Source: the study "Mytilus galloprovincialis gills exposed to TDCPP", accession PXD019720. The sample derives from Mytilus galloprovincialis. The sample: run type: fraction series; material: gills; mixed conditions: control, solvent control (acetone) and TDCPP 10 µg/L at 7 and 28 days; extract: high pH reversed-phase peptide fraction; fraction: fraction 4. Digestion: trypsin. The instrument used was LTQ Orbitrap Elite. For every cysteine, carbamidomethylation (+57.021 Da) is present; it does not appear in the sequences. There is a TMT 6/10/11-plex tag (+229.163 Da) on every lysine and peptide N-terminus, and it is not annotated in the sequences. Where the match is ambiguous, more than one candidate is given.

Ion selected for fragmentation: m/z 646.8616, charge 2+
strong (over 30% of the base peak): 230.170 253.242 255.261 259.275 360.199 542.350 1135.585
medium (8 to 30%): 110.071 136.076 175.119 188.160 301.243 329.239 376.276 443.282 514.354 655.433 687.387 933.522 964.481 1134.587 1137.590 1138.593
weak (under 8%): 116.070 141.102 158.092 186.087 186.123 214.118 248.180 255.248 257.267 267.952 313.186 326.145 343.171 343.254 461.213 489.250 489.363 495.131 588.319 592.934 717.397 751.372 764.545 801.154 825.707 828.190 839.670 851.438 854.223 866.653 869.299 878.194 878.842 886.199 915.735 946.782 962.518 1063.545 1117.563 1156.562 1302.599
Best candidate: VNVIYDGQR (99%)
Theoretical neutral mass: 1291.7087 Da | Matched intensity: 37% | Backbone bonds with an ion: 6 of 8 | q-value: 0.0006 | Protein match: ELAV like protein 2/3/4 (MGAL_10B026600, A0A8B6C6U9) | Protein positions: 265-273 | Species: Mytilus galloprovincialis | Neutral mass: 1291.709 Da | Residues whose order the peaks leave open: Y5-D6, G7-Q8
Fragment matches: 136.076 imm(Y) | 158.092 y1-NH3+ | 175.119 y1+ | 230.170 tag ion | 301.243 a1+ | 329.239 b1+ | 343.171 y3-NH3+ | 360.199 y3+ | 443.282 b2+ | 514.354 a3+ | 542.350 b3+ | 655.433 b4+ | 751.372 y6+ | 933.522 b6+ | 964.481 y8+